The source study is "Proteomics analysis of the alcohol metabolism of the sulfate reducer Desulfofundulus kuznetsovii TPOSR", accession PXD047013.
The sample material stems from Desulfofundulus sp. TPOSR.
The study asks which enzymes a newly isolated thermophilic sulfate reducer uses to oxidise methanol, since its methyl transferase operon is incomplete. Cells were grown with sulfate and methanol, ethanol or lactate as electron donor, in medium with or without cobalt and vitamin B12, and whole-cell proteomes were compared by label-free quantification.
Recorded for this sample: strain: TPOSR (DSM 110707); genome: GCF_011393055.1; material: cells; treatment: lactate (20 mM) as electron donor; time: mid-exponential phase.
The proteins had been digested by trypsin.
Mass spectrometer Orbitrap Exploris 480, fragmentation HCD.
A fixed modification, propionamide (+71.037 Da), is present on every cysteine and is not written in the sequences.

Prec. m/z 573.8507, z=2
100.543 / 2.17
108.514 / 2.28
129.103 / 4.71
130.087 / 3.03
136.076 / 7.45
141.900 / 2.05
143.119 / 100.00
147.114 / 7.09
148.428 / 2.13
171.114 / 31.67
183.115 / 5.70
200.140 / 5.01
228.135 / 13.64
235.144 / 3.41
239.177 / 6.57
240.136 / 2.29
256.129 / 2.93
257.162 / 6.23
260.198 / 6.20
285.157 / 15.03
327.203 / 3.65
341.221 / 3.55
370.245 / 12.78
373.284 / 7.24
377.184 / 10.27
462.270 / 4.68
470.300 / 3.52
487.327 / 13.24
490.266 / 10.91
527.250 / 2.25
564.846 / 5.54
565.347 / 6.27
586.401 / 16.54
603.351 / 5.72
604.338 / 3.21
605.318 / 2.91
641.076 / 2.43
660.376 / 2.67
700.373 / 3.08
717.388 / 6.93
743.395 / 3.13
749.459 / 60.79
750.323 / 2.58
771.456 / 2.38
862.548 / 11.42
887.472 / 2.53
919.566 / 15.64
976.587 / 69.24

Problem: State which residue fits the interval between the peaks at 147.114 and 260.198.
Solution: A difference of 113.084 is observed; it matches leucine or isoleucine (L/I), residue mass 113.084.

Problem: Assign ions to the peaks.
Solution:
147.114,y1
260.198,y2
373.284,y3
487.327,y4
586.401,y5
749.459,y6
862.548,y7
919.566,y8
976.587,y9
171.114,b2
228.135,b3
285.157,b4
660.376,b7
129.103,y1-H2O
130.087,y1-NH3
470.300,y4-NH3
143.119,a2
200.140,a3
257.162,a4
564.846,precursor-H2O^2
327.203,int(VNL)
341.221,int(NLL)
377.184,int(YVN)
490.266,int(IYVN)
136.076,immonium Y
565.347,precursor-H2O^2 isotope

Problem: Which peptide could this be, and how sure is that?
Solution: GLGGIYVNLLK
Certainty: 0.99

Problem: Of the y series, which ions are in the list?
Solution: y1, y2, y3, y4, y5, y6, y7, y8 and y9.

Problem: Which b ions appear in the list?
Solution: b2, b3, b4 and b7.

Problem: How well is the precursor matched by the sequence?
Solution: Error in ppm: +5.2 (calculated m/z 573.8477).